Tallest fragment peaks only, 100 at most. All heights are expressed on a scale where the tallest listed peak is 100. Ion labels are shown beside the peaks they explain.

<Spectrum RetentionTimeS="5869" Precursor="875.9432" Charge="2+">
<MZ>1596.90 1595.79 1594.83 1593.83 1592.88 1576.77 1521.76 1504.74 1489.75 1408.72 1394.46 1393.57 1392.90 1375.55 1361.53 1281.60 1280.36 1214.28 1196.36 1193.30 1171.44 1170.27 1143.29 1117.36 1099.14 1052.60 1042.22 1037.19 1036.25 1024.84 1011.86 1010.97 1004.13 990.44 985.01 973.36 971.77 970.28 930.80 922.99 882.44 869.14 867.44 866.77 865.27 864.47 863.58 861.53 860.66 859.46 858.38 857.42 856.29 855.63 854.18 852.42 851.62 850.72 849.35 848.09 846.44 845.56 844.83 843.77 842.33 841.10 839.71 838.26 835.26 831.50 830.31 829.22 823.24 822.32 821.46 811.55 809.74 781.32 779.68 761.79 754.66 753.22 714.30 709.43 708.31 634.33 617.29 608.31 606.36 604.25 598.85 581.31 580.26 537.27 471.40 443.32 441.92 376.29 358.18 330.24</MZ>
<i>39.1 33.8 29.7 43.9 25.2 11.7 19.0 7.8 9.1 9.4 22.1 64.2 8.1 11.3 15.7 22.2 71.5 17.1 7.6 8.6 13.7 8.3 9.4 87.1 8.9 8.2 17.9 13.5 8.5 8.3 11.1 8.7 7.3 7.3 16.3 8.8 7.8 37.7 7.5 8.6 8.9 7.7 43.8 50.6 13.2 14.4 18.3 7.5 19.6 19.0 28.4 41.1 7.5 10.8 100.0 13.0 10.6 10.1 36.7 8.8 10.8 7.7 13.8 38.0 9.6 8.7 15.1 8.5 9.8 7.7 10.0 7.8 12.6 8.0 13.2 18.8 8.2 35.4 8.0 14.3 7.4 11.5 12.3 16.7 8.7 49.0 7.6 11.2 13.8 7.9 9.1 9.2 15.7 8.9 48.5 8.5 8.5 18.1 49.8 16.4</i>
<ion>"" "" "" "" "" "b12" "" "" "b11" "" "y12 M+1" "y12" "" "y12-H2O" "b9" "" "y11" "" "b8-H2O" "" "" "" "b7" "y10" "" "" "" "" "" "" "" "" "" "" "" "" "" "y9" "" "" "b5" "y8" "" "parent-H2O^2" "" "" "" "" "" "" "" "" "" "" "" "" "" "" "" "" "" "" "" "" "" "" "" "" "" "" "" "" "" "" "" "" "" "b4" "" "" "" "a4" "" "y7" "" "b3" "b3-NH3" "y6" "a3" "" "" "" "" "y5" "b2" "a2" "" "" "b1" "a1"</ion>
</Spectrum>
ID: [TMT6plex]-QLYFTC[Carbamidomethyl]TAFGASR (near certain)
Modified residues: a TMT 6/10/11-plex tag on the N-terminus and carbamidomethylation on C6 | Chemical formula: C76[13C]4H120N19[15N]O22S | Monoisotopic mass: 1749.8711 Da | Intensity explained: 37% | Cleavages seen: 11 of 12 | Protein match: E3 ubiquitin-protein ligase HECTD1 (HECTD1, Q9ULT8) | Taxon: Homo sapiens | Measured neutral mass: 1749.872 Da

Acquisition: Sampled organism(s): Homo sapiens. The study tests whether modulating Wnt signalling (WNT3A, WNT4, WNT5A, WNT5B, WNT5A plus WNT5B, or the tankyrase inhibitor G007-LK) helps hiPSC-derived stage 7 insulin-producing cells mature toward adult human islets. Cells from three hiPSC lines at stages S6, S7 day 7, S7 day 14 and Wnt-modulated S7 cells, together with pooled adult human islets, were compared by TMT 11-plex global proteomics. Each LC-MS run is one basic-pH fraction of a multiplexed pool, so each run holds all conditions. Proteolytic enzyme: trypsin. The instrument in this experiment was Orbitrap Fusion; ions were fragmented by CID. MS2 resolution: low (0.5 m/z tolerance).